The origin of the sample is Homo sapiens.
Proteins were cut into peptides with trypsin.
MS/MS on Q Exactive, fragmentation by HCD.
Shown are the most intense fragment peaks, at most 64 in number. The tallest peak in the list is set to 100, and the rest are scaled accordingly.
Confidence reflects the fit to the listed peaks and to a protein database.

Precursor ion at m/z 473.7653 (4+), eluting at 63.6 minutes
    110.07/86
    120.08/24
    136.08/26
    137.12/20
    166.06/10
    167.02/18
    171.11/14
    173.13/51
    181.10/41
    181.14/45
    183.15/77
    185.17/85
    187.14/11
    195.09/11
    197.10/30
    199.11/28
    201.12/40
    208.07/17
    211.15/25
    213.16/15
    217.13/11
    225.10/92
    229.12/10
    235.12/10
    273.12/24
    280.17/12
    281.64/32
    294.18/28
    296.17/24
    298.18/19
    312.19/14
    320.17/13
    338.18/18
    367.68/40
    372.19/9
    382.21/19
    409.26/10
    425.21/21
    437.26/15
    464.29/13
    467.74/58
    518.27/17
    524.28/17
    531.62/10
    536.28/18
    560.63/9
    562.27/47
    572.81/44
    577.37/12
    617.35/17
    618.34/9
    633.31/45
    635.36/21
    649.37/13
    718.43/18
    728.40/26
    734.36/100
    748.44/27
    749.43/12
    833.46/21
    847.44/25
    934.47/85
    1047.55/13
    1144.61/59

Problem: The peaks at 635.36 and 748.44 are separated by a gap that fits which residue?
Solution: The spacing of 113.08 matches leucine or isoleucine (L/I), whose residue mass is 113.08.

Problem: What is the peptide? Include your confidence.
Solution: VISHPTLPISITAHEDR(+6)
P(correct): 0.99
Lower-ranked matches: none found

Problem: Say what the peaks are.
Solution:
  734.36 y6
  225.10 internal SH
  110.07 imm H
  934.47 y8
  185.17 a2
  183.15 internal LP-CO
  1144.61 y10
  467.74 y8++
  173.13 internal IS-CO
  562.27 y4
  633.31 y5
  181.14 y1
  572.81 y10++
  181.10 internal PT-H2O
  201.12 internal IS
  367.68 y6++
  281.64 y4++
  197.10 internal SH-CO
  294.18 internal PTL-H2O
  199.11 internal PT
  748.44 b7
  728.40 y13++
  847.44 y7
  211.15 internal LP
  273.12 y4-NH3++
  296.17 y2
  635.36 b6
  425.21 y3
  298.18 internal PIS
  382.21 y10+++
  338.18 internal ISH
  617.35 b6-H2O
  524.28 y9++
  213.16 b2
  437.26 b4
  312.19 internal PTL
  171.11 internal PT-CO
  320.17 internal ISH-H2O
  1047.55 y9
  280.17 internal PIS-H2O
  409.26 a4
  531.62 y14+++
  235.12 internal HP
  560.63 y15+++

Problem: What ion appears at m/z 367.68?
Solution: m/z: 367.68 | Ion: y6++ | Description: the last 6 residues (TAHEDR), charge 2+

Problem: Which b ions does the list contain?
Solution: b2, b4, b6 and b7.